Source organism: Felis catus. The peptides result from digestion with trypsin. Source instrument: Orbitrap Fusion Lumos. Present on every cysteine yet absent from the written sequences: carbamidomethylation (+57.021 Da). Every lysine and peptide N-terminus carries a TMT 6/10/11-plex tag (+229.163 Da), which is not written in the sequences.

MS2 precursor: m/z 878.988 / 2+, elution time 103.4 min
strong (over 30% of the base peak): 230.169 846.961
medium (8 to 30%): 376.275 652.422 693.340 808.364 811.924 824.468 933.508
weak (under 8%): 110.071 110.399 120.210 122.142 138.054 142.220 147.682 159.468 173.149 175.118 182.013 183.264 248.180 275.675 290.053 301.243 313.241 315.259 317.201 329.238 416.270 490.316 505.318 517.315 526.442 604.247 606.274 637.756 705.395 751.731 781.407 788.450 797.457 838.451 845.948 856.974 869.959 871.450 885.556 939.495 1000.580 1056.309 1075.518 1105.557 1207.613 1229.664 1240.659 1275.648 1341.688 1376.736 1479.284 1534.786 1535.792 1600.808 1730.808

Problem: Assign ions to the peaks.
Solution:
  652.422 y3 +LKY
  824.468 y5 +GD
  939.495 y6 +N(deam)
  1240.659 y9 +TSI
  329.238 b1 +V
  416.270 b2 +S
  517.315 b3 +T
  705.395 b5 +TS
  933.508 b7 +IN(deam)
  1105.557 b9 +GD
  788.450 b11++ +LK
  301.243 a1
  230.169 cleaved tag

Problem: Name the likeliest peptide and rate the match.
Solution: VSTTSIN(deam)GDLKY (confidence 99%)

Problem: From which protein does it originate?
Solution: Transporter (SLC6A19, A0ABI7VQ51), residues 623 to 634.

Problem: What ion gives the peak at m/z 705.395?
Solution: The peak at m/z 705.395 is b5: the first 5 residues (VSTTS), charge 1+.

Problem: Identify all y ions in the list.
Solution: y3, y5, y6 and y9.

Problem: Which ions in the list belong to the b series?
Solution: b1, b2, b3, b5, b7, b9 and b11.